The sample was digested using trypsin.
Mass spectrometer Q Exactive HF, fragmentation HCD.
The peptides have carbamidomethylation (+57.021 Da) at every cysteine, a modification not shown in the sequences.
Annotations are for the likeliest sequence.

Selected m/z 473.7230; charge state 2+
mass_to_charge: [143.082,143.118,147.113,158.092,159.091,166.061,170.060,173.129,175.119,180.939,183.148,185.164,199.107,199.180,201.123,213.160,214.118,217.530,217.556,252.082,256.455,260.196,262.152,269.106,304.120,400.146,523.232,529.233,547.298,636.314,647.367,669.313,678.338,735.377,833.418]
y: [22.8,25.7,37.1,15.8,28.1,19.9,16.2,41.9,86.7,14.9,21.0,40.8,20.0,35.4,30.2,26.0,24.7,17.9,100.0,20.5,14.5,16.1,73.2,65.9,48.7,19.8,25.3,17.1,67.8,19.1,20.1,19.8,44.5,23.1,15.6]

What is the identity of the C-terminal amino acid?
R = arginine.

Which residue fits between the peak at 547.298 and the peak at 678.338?
Observed difference: 131.040. Matching residue: methionine (M). Residue mass: 131.040.

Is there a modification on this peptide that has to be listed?
No, nothing to report.

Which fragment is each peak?
y1 = 175.119, y4 = 547.298, y5 = 678.338, b2 = 269.106, b3 = 400.146, y1-NH3 = 158.092

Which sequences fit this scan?
MHMPFQR
Certainty: highly likely, 85%

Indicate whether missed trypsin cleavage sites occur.
No, none.

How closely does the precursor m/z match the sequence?
The expected m/z is 473.7229, making the error +0.1 ppm.